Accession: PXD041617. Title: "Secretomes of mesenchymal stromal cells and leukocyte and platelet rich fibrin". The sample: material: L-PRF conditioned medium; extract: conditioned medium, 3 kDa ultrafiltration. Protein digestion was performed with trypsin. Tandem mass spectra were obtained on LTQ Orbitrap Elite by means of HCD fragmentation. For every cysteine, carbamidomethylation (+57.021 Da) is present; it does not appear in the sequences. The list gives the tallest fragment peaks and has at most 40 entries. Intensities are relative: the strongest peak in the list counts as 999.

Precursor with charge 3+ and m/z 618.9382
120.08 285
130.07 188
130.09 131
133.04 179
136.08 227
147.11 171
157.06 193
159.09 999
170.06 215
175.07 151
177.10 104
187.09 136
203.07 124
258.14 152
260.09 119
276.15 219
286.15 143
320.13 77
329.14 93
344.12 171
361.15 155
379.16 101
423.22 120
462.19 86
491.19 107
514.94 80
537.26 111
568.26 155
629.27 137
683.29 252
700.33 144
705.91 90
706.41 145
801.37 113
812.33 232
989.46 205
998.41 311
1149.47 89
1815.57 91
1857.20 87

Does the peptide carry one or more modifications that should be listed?
No modification to report.

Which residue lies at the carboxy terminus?
Lysine, K.

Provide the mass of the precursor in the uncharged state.
(m/z − 1.00728) × 3 = 1853.793 Da.

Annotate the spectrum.
147.11,y1 +K
276.15,y2 +E
423.22,y3 +F
537.26,y4 +N
700.33,y5 +Y
801.37,y6 +T
989.46,y8 +ST
1149.47,y9 +C
203.07,b2 +SD
260.09,b3 +G
130.09,y1-NH3
258.14,y2-H2O
130.07,y2-NH3^2
683.29,y5-NH3
175.07,a2
361.15,internal TYN-H2O
379.16,internal TYN
120.08,imm(F)
133.04,imm(C(cam))
136.08,imm(Y)
159.09,imm(W)

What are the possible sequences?
SDGFLWCSTTYNFEK
Match confidence: near certain

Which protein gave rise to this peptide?
72 kDa type IV collagenase (MMP2, P08253), residues 253 to 267.

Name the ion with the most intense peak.
The m/z 159.09 peak is imm(W), meaning the immonium ion of tryptophan.